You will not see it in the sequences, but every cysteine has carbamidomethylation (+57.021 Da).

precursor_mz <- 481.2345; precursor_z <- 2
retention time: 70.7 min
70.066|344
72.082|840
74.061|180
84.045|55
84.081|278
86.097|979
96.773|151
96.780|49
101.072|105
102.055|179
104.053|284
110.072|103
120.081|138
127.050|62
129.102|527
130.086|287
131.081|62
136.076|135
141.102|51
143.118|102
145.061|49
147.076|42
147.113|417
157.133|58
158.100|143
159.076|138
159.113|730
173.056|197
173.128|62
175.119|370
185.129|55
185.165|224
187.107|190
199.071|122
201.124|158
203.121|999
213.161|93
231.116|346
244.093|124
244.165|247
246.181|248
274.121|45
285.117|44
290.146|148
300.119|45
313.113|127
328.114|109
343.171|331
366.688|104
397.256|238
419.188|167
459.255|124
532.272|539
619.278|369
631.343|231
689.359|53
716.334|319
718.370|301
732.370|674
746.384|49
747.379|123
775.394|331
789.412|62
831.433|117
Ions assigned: 175.12 (y1 +R); 290.15 (y2 +D); 419.19 (y3 +E); 532.27 (y4 +L); 631.34 (y5 +V); 718.37 (y6 +S); 789.41 (y7 +A); 173.06 (b2 +GD); 244.09 (b3 +A); 313.11 (b4-H2O); 145.06 (a2); 72.08 (Imm-V); 84.05 (Imm-E-H2O); 86.10 (Imm-L/I); 102.06 (Imm-E)
Ranking:
#1 GDASVLEDR (0.99)
PTMs: none; Calculated monoisotopic mass: 960.4512 Da; Share of listed intensity explained: 30%; Specificity: one end was not made by the enzyme

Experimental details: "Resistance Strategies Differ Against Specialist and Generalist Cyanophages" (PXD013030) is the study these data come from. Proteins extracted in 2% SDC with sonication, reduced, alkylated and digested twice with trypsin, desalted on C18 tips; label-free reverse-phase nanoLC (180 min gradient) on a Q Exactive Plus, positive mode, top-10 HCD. Recorded for this sample: organism: Synechococcus; treatment: cyanophage infection. Digest: trypsin. Fragmented using HCD.